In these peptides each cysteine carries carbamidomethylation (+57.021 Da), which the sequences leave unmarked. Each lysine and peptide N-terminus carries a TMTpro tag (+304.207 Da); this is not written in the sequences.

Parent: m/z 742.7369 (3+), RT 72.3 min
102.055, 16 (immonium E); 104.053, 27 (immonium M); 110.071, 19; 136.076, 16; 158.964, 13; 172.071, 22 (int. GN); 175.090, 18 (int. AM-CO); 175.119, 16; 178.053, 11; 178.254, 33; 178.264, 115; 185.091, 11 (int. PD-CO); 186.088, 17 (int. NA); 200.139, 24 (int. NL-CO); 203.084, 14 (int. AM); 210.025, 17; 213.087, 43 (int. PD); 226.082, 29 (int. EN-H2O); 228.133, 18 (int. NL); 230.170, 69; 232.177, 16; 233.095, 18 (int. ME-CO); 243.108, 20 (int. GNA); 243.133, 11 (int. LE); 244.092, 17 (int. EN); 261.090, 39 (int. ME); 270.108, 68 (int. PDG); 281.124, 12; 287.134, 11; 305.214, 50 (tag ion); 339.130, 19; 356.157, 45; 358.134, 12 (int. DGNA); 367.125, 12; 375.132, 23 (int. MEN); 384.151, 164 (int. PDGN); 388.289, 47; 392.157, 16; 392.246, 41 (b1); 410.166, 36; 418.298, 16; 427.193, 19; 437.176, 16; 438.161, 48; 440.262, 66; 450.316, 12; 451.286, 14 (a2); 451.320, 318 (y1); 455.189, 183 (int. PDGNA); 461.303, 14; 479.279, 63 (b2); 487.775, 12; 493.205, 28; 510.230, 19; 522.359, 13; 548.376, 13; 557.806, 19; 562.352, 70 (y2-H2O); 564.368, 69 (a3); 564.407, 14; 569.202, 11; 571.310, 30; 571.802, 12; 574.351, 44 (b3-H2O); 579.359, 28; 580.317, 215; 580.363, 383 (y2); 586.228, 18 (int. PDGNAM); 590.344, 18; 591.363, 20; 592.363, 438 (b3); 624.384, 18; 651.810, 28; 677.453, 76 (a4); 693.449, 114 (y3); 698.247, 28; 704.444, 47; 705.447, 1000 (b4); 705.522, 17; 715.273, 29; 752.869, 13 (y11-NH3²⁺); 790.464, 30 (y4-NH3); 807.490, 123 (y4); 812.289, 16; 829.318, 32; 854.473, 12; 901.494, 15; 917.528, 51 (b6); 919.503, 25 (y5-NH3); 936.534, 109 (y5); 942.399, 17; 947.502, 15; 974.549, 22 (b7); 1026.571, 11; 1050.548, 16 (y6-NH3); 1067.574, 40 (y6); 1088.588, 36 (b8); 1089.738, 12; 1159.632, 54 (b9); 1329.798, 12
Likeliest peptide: SSLIPDGNAMENLEK
Confidence: 99%
Next best: none
Modifications: only the fixed ones | Theoretical neutral mass: 2225.1859 Da | Precursor error: +1.3 ppm | Share of listed intensity explained: 73% | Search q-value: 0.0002 | Protein: RING-type E3 ubiquitin transferase (Trim63, F8VPZ1) | Location: 5-19 | Species: Mus musculus | Precursor neutral mass: 2225.189 Da | Stretches of unproven order: P5-D6

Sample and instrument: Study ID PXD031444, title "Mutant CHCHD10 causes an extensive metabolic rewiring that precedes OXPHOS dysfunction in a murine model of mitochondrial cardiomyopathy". The sample was obtained from Mus musculus. Sample conditions: material: heart. Digest: trypsin. Acquisition details: instrument Orbitrap Fusion Lumos, fragmentation HCD.